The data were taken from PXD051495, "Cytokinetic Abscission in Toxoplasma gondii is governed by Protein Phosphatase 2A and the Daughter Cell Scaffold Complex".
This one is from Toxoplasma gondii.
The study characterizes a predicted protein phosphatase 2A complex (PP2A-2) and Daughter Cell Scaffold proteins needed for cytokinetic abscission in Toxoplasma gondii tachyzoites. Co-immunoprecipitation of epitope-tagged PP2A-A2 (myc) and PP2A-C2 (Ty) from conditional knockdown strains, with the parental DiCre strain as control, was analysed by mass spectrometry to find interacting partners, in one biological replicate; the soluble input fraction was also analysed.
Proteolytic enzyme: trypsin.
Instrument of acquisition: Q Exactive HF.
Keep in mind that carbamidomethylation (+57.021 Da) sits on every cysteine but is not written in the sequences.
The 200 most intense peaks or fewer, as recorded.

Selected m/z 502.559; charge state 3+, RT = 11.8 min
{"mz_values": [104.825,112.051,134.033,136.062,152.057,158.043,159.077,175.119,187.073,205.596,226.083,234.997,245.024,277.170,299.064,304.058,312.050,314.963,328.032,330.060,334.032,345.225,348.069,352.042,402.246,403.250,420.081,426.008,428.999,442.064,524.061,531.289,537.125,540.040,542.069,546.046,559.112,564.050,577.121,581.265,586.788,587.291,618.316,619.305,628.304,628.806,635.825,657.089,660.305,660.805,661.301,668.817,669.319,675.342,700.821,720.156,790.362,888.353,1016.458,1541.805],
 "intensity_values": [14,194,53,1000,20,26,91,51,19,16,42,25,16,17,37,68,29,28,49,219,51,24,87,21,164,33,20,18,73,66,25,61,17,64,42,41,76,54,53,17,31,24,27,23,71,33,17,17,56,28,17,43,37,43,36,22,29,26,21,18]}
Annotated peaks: y1+ = 175.12 | y3+ = 345.23 | y4+ = 402.25 | y5+ = 531.29 | y6+ = 618.32 | y7+ = 675.34 | y8+ = 790.36 | y10+ = 1016.46 | y11++ = 586.79 | y12++ = 660.31 | b2+ = 187.07 | b8+ = 888.35 | y12-CH4SO++ = 628.30 | a2+ = 159.08 | y4+ 13C = 403.25 | y11++ 13C = 587.29 | y12-CH4SO++ 13C = 628.81 | y12++ 13C = 660.81 | y12++ 13C2 = 661.30
Candidates:
#1 DAM[+15.9949]RPEDGSEGGIR - very strong
PTMs: oxidation on M3
Formula: C58H96N20O25S
Calculated monoisotopic mass: 1504.6576 Da
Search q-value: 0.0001
Protein match: aspartate--tRNA ligase (TGME49_202530, S8F9A0)
Protein's organism: Toxoplasma gondii
Order not fixed by the main ion series: D1-A2, P5-E6, G12-I13